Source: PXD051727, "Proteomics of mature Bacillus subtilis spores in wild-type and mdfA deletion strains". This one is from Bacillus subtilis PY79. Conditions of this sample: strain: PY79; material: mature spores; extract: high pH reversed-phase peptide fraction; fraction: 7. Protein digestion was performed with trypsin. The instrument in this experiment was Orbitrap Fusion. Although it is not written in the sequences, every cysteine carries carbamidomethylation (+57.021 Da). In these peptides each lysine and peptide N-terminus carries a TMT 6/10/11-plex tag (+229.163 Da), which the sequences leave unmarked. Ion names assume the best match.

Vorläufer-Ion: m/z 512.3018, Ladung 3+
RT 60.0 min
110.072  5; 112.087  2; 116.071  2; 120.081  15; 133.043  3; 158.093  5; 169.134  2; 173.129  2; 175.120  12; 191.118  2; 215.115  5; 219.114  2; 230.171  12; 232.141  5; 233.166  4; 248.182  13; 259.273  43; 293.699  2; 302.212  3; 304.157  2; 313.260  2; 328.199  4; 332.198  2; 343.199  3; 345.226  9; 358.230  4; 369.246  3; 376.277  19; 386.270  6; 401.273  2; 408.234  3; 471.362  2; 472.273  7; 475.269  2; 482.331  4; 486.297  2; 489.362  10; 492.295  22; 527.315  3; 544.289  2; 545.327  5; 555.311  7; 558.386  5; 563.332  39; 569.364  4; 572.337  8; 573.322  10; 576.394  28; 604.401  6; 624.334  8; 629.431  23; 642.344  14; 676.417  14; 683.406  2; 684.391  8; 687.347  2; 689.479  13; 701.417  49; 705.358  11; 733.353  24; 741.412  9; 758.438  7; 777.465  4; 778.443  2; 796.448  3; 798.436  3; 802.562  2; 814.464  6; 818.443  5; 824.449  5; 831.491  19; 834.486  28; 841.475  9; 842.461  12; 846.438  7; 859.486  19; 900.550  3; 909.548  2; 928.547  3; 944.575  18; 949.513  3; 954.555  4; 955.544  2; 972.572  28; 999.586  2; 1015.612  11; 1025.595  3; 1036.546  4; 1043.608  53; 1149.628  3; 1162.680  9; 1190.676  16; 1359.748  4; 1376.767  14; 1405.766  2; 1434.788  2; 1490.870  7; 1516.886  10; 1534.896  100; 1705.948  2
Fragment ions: 175.120 = y1 +R; 232.141 = y2 +G; 345.226 = y3 +I; 492.295 = y4 +F; 563.332 = y5 +A; 676.417 = y6 +L; 777.465 = y7 +T; 834.486 = y8 +G; 949.513 = y9 +D; 1036.546 = y10 +S; 1149.628 = y11 +L; 386.270 = b1 +R; 293.699 = b3++ +LS; 701.417 = b4 +D; 758.438 = b5 +G; 859.486 = b6 +T; 972.572 = b7 +L; 1043.608 = b8 +A; 1190.676 = b9 +F; 158.093 = y1-NH3; 215.115 = y2-NH3; 328.199 = y3-NH3; 475.269 = y4-NH3; 482.331 = b2-NH3; 569.364 = b3-NH3; 683.406 = b4-H2O; 684.391 = b4-NH3; 741.412 = b5-NH3; 841.475 = b6-H2O; 842.461 = b6-NH3; 954.555 = b7-H2O; 955.544 = b7-NH3; 1025.595 = b8-H2O; 471.362 = a2; 831.491 = a6; 944.575 = a7; 1015.612 = a8; 1162.680 = a9; 1534.896 = precursor; 191.118 = int. AF-CO; 219.114 = int. AF; 332.198 = int. LAF; 343.199 = int. GTLA; 112.087 = R-NH3 immonium; 120.081 = F immonium; 230.171 = cleaved tag
Candidate peptides: {"RLSDGTLAFIGR": 0.99}
Modifications: only the fixed ones
Intensity explained: 61%
Cleavages seen: 11 of 11
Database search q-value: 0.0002
Protein match: Surfactin synthase subunit 2 (srfAB, Q04747)
Position in protein: 1885-1896
Organism: Bacillus subtilis
Order not shown by the fragments: none